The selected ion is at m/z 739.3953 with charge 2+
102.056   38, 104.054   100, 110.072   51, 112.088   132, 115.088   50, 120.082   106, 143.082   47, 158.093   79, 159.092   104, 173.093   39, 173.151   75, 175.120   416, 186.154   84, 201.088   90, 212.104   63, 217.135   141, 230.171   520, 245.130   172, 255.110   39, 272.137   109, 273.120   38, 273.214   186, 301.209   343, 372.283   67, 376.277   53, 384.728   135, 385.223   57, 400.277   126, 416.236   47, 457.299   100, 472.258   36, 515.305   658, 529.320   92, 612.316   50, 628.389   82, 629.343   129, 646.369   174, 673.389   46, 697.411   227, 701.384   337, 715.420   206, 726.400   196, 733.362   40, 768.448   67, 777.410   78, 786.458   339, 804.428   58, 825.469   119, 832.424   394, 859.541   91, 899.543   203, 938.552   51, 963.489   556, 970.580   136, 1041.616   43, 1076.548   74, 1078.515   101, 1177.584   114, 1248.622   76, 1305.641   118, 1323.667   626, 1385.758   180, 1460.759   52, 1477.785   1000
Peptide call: [+229.1629]-AVDWMPFLNR
Confidence: firm
PTMs: a TMT 6/10/11-plex tag on the N-terminus
Monoisotopic mass: 1476.7750 Da
Precursor mass error: +0.7 ppm
Explained intensity: 62%
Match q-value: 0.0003
Protein: 2-oxoglutarate dehydrogenase E1 component (odhA, Q59106)
Position in protein: 536-545
Taxon: Cupriavidus necator
Measured neutral mass: 1476.776 Da
Order not fixed by the main ion series: P6-F7, L8-N9
Ions assigned: M immonium 104.054 | R-17 immonium 112.088 | F immonium 120.082 | y1-17 158.093 | W immonium 159.092 | y1 175.120 | internal PF-28 217.135 | whole tag 230.171 | internal PF 245.130 | y2-17 272.137 | a1 273.214 | b1 301.209 | a2 372.283 | y3-17 385.223 | b2 400.277 | internal PFLN 472.258 | b3 515.305 | y5-17 629.343 | y5 646.369 | a4 673.389 | b4 701.384 | y6 777.410 | a5 804.428 | b5 832.424 | y7 963.489 | b7 1076.548 | y8 1078.515 | y9 1177.584 | parent 1477.785

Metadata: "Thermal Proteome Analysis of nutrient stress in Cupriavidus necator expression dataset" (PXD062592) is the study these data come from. The sample is from Cupriavidus necator H16. Sample details: strain: H16; material: cells. The digestion used trypsin. Acquisition instrument: Q Exactive. Processing: isotope clusters collapsed and converted to charge 1; other peaks left as measured.